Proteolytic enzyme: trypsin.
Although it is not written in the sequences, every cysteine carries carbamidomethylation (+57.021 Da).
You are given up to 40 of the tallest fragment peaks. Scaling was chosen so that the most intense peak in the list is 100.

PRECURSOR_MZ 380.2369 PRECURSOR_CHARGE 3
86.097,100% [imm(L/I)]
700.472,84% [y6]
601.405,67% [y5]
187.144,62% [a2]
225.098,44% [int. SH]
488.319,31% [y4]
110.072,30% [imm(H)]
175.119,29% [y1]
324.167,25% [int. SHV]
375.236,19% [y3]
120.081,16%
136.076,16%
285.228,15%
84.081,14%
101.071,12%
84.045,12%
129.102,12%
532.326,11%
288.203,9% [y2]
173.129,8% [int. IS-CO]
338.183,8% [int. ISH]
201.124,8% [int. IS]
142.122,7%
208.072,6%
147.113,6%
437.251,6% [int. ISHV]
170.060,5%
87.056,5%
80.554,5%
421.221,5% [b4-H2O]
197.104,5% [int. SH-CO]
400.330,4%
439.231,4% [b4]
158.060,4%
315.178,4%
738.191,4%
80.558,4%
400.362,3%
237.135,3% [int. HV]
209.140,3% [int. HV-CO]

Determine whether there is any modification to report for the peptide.
Modifications to report: none.

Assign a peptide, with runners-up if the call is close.
TISHVIISLR
Posterior probability: 0.99